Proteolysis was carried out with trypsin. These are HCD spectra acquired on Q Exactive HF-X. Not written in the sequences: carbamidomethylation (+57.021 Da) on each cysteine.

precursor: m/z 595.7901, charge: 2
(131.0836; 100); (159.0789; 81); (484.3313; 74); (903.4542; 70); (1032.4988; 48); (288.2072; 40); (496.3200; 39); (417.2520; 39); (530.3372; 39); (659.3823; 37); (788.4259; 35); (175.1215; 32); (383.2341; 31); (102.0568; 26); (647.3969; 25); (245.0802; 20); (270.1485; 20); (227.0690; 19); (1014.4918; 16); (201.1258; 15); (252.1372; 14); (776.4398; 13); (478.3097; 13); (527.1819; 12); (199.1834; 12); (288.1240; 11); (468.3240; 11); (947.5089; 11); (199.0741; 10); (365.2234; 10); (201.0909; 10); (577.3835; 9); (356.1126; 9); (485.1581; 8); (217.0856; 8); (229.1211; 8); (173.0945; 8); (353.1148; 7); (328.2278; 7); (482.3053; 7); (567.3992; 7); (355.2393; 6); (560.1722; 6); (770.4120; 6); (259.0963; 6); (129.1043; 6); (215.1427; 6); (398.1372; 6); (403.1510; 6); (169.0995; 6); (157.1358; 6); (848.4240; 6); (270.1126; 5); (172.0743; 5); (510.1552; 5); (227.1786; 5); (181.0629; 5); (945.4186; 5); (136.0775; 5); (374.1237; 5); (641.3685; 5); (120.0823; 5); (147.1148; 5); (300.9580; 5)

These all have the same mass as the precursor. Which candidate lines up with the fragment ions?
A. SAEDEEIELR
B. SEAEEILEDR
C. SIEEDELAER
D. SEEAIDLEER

A, that is, SAEDEEIELR. Matches among the b and y ions: 11 for A, 4 for B, 2 for C and 2 for D.

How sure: 99%
Peak annotations: 131.0836 = a2, 159.0789 = b2, 903.4542 = y7, 1032.4988 = y8, 288.2072 = y2, 417.2520 = y3, 530.3372 = y4, 659.3823 = y5, 788.4259 = y6, 175.1215 = y1, 102.0568 = Imm-E, 245.0802 = int(ED), 227.0690 = int(ED-H2O), 1014.4918 = y8-H2O, 288.1240 = b3, 201.0909 = int(AE), 356.1126 = int(EDE-H2O), 217.0856 = int(ED-CO), 173.0945 = int(AE-CO), 770.4120 = y6-H2O, 259.0963 = int(EE), 403.1510 = b4, 270.1126 = b3-H2O, 374.1237 = int(EDE), 641.3685 = y5-H2O